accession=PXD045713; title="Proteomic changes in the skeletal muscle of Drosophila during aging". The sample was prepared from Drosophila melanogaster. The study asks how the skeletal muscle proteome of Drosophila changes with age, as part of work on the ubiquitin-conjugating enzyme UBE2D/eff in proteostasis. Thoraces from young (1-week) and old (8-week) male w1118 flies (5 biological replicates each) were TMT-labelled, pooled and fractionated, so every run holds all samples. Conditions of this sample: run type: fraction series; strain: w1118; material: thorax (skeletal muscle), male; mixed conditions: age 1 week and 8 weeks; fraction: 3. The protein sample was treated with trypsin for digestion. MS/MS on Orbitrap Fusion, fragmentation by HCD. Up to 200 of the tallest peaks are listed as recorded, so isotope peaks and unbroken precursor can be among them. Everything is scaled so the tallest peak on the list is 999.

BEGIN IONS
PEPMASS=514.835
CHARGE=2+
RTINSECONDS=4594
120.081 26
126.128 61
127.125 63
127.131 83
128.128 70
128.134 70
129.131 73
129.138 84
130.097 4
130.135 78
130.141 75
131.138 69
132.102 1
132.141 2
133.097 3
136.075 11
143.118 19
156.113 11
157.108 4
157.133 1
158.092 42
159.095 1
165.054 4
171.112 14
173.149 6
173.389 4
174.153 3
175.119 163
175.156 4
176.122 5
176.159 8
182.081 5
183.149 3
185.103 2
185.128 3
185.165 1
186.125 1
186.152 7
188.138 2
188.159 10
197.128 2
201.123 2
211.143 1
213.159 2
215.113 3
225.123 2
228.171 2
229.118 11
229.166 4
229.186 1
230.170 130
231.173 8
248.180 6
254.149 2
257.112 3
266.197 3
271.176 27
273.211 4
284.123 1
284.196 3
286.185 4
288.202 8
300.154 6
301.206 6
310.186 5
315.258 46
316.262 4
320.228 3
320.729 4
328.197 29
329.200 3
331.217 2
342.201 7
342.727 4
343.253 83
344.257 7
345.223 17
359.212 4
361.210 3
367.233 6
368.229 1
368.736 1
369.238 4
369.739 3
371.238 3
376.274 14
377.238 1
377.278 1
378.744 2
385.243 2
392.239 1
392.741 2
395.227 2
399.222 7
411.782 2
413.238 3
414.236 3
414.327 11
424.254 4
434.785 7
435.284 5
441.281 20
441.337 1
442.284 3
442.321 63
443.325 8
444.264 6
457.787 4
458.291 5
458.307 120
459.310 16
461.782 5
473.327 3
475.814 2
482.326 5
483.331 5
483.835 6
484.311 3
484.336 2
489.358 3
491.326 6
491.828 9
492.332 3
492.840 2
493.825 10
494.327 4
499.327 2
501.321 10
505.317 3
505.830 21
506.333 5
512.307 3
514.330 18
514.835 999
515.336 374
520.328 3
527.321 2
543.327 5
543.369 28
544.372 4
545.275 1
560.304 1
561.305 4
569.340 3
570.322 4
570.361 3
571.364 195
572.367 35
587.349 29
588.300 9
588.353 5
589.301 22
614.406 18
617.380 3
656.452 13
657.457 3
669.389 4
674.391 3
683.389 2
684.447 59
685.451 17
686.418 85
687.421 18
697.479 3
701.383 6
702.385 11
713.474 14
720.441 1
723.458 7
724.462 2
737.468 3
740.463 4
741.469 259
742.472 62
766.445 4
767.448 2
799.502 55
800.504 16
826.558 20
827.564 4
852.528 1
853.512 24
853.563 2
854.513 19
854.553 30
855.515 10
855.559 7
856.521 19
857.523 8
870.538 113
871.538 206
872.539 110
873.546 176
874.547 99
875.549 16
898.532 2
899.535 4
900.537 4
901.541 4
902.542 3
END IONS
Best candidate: [+229.1629]-LVELGIR 0.99
PTMs: a TMT 6/10/11-plex tag on the N-terminus; Monoisotopic mass: 1027.6593 Da; Bond coverage: 6 of 6; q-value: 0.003; Residues the ladder does not order: none
Labelled peaks:
514.835 prec++
515.336 prec++ M+1
741.469 b5
571.364 b3
175.119 y1
230.170 whole tag
458.307 y4
686.418 y6
129.138 reporter
127.131 reporter
343.253 b1
130.135 reporter
130.141 reporter
129.131 reporter
128.128 reporter
128.134 reporter
131.138 reporter
127.125 reporter
442.321 b2
742.472 b5 M+1
126.128 reporter
684.447 b4
315.258 a1
158.092 y1-NH3
572.367 b3 M+1
854.553 b6
328.197 y3-NH3
587.349 y5
543.369 a3
271.176 y2-NH3
505.830 prec-H2O++
441.281 y4-NH3
826.558 a6
143.118 internal LG-CO
687.421 y6 M+1
685.451 b4 M+1
345.223 y3
459.310 y4 M+1
713.474 a5
171.112 internal LG
656.452 a4
229.118 internal VE
414.327 a2
231.173 whole tag M+1
288.202 y2
443.325 b2 M+1
342.201 internal VEL
344.257 b1 M+1
855.559 b6 M+1
723.458 b5-H2O
399.222 internal VELG
300.154 internal ELG
588.353 y5 M+1
506.333 prec-H2O++ M+1
176.122 y1 M+1
570.322 y5-NH3
157.108 y1-H2O
544.372 a3 M+1
827.564 a6 M+1
669.389 y6-NH3
316.262 a1 M+1
569.340 y5-H2O
413.238 internal ELGI
329.200 y3-NH3 M+1
657.457 a4 M+1
284.196 internal LGI
442.284 y4-NH3 M+1
724.462 b5-H2O M+1
201.123 internal VE-CO
132.141 reporter M+1
159.095 y1-NH3 M+1